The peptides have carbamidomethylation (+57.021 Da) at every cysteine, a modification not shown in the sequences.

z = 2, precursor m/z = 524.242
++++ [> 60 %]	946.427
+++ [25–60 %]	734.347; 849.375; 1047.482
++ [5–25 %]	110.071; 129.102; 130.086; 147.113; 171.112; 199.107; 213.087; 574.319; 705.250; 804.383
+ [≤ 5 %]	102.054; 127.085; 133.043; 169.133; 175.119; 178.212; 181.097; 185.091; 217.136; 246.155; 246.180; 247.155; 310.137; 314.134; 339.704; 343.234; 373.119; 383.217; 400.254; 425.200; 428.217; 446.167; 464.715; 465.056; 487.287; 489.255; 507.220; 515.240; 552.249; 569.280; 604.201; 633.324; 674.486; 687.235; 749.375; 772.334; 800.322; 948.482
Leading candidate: TPDCSSGPVK
Certainty: 0.99
Calculated mass: 1046.4703 Da; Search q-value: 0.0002; Residues whose order the peaks leave open: none
Peak annotations: y(9) (946.427), precursor (1047.482), y(8) (849.375), y(7) (734.347), y(1)-H2O (129.102), a(2) (171.112), y(6) (574.319), y(1) (147.113), b(2) (199.107), y(1)-NH3 (130.086), b(7) (705.250), internal PD (213.087), y(3) (343.234), y(4) (400.254), internal PD-CO (185.091), y(9)-H2O^2 (464.715), y(5) (487.287), b(3) (314.134), precursor-H2O^2 (515.240), b(7)-H2O (687.235), internal PDCSSG (604.201), y(2) (246.180), internal PDC (373.119), b(2)-H2O (181.097), immonium C(cam) (133.043)

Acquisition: The peptides result from digestion with trypsin. The instrument was Orbitrap Fusion Lumos.